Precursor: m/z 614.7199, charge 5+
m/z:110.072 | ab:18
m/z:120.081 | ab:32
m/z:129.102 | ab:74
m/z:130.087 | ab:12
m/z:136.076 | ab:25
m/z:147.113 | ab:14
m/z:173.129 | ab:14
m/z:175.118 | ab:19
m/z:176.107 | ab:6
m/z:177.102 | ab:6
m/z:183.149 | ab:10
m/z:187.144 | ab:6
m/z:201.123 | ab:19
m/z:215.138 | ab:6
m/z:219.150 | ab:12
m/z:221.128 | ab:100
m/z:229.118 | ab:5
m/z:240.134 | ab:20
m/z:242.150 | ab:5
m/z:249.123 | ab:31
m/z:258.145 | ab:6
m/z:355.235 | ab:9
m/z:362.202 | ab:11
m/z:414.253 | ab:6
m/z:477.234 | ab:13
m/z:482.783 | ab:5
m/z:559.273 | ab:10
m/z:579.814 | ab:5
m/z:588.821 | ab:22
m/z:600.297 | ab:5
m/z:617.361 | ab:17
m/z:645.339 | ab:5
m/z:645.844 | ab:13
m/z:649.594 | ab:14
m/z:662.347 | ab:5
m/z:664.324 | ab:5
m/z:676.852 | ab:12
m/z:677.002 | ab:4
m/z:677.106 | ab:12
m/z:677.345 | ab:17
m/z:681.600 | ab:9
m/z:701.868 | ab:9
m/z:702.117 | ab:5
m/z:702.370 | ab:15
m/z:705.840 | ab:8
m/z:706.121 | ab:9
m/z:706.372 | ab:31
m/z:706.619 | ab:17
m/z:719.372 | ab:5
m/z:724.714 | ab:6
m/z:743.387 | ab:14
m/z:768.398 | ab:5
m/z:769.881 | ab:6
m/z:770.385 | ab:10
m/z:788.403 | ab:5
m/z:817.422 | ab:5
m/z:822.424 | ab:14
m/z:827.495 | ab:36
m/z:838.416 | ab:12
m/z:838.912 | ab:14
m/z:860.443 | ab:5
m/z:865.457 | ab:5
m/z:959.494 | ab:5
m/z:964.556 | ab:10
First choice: TFVEKYEKQIKHFGMLRRWDDSQK
Match confidence: probable
Other candidates: none close
Molecular formula: C139H213N39O38S
Theoretical neutral mass: 3068.5654 Da
Precursor mass error: -0.8 ppm
Matched intensity: 46%
Taxon: Homo sapiens
Marked peaks:
- 110.072: Imm-H
- 120.081: Imm-F
- 129.102: y1-H2O+
- 130.087: y1-NH3+
- 136.076: Imm-Y
- 147.113: y1+
- 221.128: a2+
- 249.123: b2+
- 258.145: y2-NH3+
- 362.202: y3+
- 477.234: b4+
- 559.273: y13+++
- 768.398: b6+
- 769.881: y12++
- 770.385: y12++ 13C
- 822.424: y19+++
- 838.416: y13++
- 838.912: y13++ 13C

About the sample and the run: The sample derives from Homo sapiens. Protease used: trypsin. Fragmentation type: HCD.